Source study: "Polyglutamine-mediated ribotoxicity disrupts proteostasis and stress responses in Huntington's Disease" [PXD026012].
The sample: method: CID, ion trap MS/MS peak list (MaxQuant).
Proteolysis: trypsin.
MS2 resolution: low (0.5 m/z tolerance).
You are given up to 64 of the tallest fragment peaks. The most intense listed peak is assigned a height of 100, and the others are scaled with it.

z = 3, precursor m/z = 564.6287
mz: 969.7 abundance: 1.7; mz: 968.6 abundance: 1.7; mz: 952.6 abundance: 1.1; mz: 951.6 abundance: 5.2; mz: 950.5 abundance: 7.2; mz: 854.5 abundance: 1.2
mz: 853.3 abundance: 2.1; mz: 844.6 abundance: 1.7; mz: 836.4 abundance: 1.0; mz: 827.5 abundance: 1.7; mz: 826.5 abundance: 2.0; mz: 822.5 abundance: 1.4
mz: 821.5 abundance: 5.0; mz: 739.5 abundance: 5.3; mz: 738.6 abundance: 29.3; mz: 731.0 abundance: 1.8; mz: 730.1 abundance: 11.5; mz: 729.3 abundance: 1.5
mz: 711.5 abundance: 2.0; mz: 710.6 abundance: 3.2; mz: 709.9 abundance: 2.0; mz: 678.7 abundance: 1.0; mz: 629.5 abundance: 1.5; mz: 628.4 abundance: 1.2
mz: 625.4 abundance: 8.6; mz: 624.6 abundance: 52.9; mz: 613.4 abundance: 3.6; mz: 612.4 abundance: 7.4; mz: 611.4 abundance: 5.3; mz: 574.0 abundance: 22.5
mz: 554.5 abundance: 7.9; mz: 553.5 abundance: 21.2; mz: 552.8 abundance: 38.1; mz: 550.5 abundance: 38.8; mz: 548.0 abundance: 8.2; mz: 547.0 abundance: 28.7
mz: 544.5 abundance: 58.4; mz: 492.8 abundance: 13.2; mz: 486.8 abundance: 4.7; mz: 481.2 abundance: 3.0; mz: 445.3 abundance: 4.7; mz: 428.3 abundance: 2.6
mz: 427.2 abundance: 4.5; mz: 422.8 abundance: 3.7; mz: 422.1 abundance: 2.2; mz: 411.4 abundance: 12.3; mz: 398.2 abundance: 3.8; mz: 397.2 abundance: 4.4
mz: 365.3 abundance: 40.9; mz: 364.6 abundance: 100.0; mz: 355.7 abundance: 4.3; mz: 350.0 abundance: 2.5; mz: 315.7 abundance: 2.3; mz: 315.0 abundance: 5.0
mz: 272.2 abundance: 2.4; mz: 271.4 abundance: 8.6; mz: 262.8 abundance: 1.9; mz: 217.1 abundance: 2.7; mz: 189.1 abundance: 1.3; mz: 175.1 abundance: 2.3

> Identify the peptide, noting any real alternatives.
DTGK(carb)TPVEPEVAIHR
Estimated confidence: 90%

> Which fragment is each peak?
175.1: y1 +R, 821.5: y7, 411.4: y7^2, 950.5: y8 +E, 574.0: y10^2 +PV, 624.6: y11^2 +T, 738.6: y13^2 +GK(carb), 492.8: y13^3, 217.1: b2 +DT, 445.3: b4 +GK(carb), 822.5: y7 M+1, 951.6: y8 M+1

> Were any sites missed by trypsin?
The peptide contains none.

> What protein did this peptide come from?
Small ribosomal subunit protein uS10 (RPS20, P60866, Homo sapiens), residues 5 to 19.